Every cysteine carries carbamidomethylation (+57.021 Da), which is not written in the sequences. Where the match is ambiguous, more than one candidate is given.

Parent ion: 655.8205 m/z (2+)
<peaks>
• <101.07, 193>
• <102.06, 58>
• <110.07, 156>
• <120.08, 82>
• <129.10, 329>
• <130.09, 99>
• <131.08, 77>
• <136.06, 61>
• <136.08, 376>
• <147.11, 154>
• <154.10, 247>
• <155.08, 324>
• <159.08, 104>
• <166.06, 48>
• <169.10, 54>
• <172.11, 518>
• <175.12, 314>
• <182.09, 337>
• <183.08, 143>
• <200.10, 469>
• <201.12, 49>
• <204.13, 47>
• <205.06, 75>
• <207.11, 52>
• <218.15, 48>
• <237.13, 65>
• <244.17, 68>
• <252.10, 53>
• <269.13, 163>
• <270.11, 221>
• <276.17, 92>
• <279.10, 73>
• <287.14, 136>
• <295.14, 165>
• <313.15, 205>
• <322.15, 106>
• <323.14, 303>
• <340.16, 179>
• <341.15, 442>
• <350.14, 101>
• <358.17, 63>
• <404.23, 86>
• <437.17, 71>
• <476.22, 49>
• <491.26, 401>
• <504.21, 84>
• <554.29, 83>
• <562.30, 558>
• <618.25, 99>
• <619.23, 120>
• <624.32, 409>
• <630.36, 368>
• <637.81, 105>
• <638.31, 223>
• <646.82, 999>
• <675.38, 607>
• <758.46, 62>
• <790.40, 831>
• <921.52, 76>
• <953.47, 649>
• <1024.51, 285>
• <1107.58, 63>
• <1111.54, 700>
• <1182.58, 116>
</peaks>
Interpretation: QASAYDLASQTR (confidence 0.99)
Mods: none | Monoisotopic mass: 1309.6262 Da | Precursor error: +0.2 ppm | Backbone bonds with an ion: 11 of 11 | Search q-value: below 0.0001 | From protein: Peptidase (Esi_0060_0115, D8LQV2) | Position in protein: 338-349 | Protein's organism: Ectocarpus siliculosus | Measured neutral mass: 1309.626 Da
Marked peaks: 646.82 prec-H2O 2+; 790.40 y7; 1111.54 y10; 953.47 y8; 675.38 y6; 562.30 y5; 172.11 a2; 200.10 b2; 341.15 b4-NH3; 491.26 y4; 136.08 Y immonium; 182.09 b2-H2O; 175.12 y1; 1024.51 y9; 270.11 b3-NH3; 101.07 a1; 340.16 b4-H2O; 269.13 b3-H2O; 183.08 b2-NH3; 287.14 b3; 619.23 b6-NH3; 1182.58 y11; 159.08 int. AS; 350.14 int. AYD; 618.25 b6-H2O; 276.17 y2; 404.23 y3; 504.21 b5-NH3; 131.08 int. AS-CO; 279.10 int. YD; 437.17 int. SAYD; 358.17 b4

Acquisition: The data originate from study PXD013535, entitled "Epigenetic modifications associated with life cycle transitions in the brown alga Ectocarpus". Species sampled: Ectocarpus siliculosus. Conditions of this sample: strain: Ec32; material: histones from isolated nuclei; extract: acid-extracted histones, SDS-PAGE gel band, protease digest. Proteins were digested with trypsin. The instrument was Q Exactive HF-X, and the fragmentation method was HCD.